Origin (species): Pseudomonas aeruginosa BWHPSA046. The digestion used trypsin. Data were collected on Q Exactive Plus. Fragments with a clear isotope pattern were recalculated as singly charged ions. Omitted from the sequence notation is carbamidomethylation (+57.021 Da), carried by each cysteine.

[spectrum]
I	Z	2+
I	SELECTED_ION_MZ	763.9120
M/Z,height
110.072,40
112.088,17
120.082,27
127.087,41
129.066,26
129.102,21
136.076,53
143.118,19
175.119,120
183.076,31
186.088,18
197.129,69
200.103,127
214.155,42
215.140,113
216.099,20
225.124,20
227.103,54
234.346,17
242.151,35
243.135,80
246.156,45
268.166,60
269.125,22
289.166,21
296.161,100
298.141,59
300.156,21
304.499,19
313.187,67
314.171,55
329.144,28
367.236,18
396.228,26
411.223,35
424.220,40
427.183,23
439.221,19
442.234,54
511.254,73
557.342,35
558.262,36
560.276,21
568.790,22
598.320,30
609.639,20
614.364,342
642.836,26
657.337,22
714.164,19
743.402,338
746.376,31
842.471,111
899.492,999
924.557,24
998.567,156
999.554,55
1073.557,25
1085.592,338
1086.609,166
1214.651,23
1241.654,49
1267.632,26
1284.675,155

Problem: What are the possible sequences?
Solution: ELAQSVGVEGPTLAR, probability 0.99

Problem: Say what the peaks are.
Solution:
  175.119 y_1
  246.156 y_2
  557.342 y_5
  614.364 y_6
  743.402 y_7
  842.471 y_8
  899.492 y_9
  998.567 y_10
  1085.592 y_11
  1284.675 y_13
  243.135 b_2
  314.171 b_3
  442.234 b_4
  598.320 y_12-H2O^2+
  225.124 b_2-H2O
  296.161 b_3-H2O
  424.220 b_4-H2O
  511.254 b_5-H2O
  215.140 a_2
  200.103 int. AQ
  216.099 int. QS
  313.187 int. LAQ
  112.088 Imm-R-NH3

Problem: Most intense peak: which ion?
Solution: That peak, m/z 899.492, is y_9: the last 9 residues (GVEGPTLAR), charge 1+.